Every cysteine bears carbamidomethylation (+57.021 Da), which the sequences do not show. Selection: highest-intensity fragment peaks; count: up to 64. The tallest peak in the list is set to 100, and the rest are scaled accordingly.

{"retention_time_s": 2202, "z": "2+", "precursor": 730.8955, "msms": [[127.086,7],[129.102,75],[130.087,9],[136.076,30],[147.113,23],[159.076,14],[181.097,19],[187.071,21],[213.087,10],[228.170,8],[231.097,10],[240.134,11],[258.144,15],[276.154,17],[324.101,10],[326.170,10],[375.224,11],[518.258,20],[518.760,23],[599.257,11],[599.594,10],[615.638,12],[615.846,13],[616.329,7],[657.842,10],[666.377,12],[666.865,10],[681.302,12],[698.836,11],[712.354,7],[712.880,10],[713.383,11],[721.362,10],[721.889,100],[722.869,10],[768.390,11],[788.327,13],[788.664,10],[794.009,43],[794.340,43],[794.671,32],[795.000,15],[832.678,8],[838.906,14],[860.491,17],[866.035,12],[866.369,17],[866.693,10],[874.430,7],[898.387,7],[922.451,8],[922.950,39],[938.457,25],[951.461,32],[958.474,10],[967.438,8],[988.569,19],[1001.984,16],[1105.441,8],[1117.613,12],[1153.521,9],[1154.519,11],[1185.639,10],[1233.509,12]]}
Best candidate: ETLEKEEVKVEK
Posterior probability: 99%
Other candidates: none
Formula: C63H109N15O24; Bond coverage: 8 of 11; Species: Bacteroides intestinalis
Labelled peaks: y1-H2O 129.10 | y1-NH3 130.09 | y1 147.11 | b2-H2O 213.09 | b2 231.10 | y2-H2O 258.14 | y2 276.15 | b3-H2O 326.17 | y3 375.22 | y10 2+ 615.85 | b11 2+ 657.84 | y11 2+ 666.38 | b6-H2O 712.35 | parent-H2O 2+ 721.89 | b8 958.47 | y8 988.57 | y9 1117.61 | b10 1185.64

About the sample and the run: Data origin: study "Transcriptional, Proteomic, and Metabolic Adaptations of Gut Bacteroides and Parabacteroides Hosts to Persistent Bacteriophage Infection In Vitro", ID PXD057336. The study asks how gut Bacteroides and Parabacteroides hosts adapt to persistent phage infection (crAss-like and other phages), allowing phage and host to coexist. Four phage-host pairs were serially co-cultured with phage, or without phage as controls, for 5 days in FAB medium, with 4 biological replicates each. Cell pellets and culture supernatants were collected at mid-log phase on day 5 for proteomics. Enzyme: trypsin. The peptide ions were fragmented by HCD; the mass spectrometer was Orbitrap Exploris 480.